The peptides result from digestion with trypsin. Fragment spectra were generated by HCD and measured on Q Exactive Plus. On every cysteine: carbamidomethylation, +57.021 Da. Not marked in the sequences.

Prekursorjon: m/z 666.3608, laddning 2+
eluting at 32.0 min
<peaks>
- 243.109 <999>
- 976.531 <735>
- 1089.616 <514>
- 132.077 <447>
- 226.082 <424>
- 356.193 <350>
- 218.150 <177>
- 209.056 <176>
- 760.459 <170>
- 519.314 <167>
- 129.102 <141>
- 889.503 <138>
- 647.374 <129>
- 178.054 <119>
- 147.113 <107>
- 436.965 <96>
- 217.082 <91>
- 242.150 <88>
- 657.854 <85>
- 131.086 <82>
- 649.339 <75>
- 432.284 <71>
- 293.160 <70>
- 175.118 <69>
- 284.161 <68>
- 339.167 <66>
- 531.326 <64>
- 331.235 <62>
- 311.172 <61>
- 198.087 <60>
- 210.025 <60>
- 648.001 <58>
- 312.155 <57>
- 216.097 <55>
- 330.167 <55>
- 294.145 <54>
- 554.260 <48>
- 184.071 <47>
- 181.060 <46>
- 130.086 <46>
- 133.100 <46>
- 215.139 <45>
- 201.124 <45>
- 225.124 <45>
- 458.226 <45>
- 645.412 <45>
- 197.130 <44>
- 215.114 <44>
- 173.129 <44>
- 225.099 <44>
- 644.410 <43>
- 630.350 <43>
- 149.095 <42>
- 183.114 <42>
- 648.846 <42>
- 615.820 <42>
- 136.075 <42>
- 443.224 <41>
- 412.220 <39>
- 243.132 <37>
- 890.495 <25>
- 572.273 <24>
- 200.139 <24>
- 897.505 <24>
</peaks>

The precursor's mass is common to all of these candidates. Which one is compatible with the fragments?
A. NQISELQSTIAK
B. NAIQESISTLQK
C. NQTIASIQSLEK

Candidate A. Matched b and y ions by option: 14 for A, 1 for B and 3 for C.

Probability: 0.99
Fragment annotation: 129.10 (y1-18) | 130.09 (y1-17) | 147.11 (y1) | 197.13 (int. TI-18) | 198.09 (int. QS-18) | 200.14 (y2-18) | 201.12 (y2-17) | 215.11 (a2) | 215.14 (int. TI) | 216.10 (int. QS) | 217.08 (int. SE) | 218.15 (y2) | 225.10 (b2-18) | 225.12 (int. EL-18) | 226.08 (b2-17) | 242.15 (int. QI) | 243.11 (b2) | 243.13 (int. EL) | 312.16 (int. ISE-18) | 330.17 (int. ISE) | 331.24 (y3) | 339.17 (b3-17) | 356.19 (b3) | 432.28 (y4) | 443.22 (b4) | 458.23 (int. QISE) | 519.31 (y5) | 554.26 (b5-18) | 572.27 (b5) | 630.35 (y6-17) | 647.37 (y6) | 657.85 (precursor-17^2+) | 760.46 (y7) | 889.50 (y8) | 976.53 (y9) | 1089.62 (y10)